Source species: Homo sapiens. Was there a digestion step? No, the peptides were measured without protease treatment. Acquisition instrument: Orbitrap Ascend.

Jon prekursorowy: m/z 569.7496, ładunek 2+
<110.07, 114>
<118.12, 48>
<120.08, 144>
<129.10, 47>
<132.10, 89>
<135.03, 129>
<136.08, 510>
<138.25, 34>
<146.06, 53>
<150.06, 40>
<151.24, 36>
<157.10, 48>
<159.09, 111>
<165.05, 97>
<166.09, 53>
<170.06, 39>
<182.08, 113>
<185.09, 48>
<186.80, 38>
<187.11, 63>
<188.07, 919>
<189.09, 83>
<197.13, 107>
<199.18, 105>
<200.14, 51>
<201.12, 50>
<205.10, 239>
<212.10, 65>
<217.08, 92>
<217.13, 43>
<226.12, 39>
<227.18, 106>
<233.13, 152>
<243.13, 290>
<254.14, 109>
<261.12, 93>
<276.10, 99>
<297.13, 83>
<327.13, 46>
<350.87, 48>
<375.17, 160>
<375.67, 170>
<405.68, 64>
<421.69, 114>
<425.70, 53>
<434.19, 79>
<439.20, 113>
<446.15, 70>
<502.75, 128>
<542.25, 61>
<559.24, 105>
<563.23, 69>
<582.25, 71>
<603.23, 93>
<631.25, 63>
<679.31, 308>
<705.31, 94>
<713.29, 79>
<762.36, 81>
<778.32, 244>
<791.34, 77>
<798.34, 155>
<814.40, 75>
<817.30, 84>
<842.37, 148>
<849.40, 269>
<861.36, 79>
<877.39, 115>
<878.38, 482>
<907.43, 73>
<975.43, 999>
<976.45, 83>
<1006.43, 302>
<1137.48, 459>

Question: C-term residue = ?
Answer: Residue: phenylalanine (F).

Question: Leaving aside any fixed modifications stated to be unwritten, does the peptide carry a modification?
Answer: Nope.

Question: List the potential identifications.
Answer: YPSEVEHMF
Match confidence: 99%
Lower-ranked matches: none found

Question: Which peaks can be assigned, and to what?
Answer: {"y1 +F": 166.09, "y2 +M": 297.13, "y3 +H": 434.19, "y4 +E": 563.23, "y6 +EV": 791.34, "y7 +S": 878.38, "y8 +P": 975.43, "b2 +YP": 261.12, "b6": 705.31, "b7 +H": 842.37, "b7++": 421.69, "a2": 233.13, "internal PSEVE": 542.25, "internal PSEVEH": 679.31, "immonium H": 110.07, "immonium F": 120.08, "immonium Y": 136.08}

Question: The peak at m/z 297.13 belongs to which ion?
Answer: m/z 297.13 is assigned as y2, that is, the last 2 residues (MF), charge 1+.

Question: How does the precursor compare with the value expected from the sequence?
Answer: Calculated m/z 569.7473 implies an error of +4.0 ppm.

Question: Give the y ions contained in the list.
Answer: y1, y2, y3, y4, y6, y7 and y8.